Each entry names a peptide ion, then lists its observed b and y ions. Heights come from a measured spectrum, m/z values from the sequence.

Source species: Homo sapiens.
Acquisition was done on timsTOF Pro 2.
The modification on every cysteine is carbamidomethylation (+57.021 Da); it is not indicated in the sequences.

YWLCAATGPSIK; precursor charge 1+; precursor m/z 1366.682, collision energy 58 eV
(444.282) 45 <y4>
(501.303) 53 <y5>
(602.351) 60 <y6>
(673.388) 74 <y7>
(744.425) 62 <y8>
(904.456) 23 <y9>
(923.408) 23 <b8>
(1017.540) 100 <y10>
(1107.493) 21 <b10>

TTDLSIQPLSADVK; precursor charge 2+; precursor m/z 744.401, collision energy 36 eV
(318.130) 100 <b3>
(361.208) 41 <y3>
(431.214) 8 <b4>
(432.245) 28 <y4>
(518.246) 17 <b5>
(519.277) 35 <y5>
(631.330) 30 <b6>
(632.361) 65 <y6>
(729.414) 70 <y7>
(759.388) 35 <b7>
(857.473) 18 <y8>
(970.557) 17 <y9>
(1057.589) 32 <y10>
(1170.673) 8 <y11>
(1285.700) 16 <y12>

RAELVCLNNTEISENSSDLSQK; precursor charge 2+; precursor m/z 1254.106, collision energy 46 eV
(475.287) 100 <y4>
(956.498) 22 <b8>
(1007.464) 49 <y9>
(1207.580) 71 <y11>
(1500.748) 71 <b13>

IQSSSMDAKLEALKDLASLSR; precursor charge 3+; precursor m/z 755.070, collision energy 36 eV
(242.150) 48 <b2>
(262.151) 62 <y2>
(329.182) 12 <b3>
(416.214) 68 <b4>
(462.267) 45 <y4>
(631.308) 49 <b12(2+)>
(646.388) 24 <y6>
(722.430) 26 <y13(2+)>
(761.415) 78 <y7>
(815.462) 89 <y15(2+)>
(880.982) 48 <y16(2+)>
(889.510) 78 <y8>
(924.498) 27 <y17(2+)>
(968.014) 100 <y18(2+)>
(1002.594) 32 <y9>
(1011.530) 92 <y19(2+)>
(1061.530) 12 <b10>
(1073.631) 24 <y10>
(1075.560) 24 <y20(2+)>
(1315.758) 48 <y12>
(1374.693) 12 <b13>

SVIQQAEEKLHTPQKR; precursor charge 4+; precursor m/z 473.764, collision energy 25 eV
(440.262) 100 <y7(2+)>
(528.325) 50 <y4>
(556.309) 23 <b5>
(568.830) 32 <y9(2+)>
(629.373) 32 <y5>
(633.352) 46 <y10(2+)>
(668.870) 62 <y11(2+)>
(732.900) 35 <y12(2+)>
(766.432) 38 <y6>
(796.929) 57 <y13(2+)>
(879.516) 12 <y7>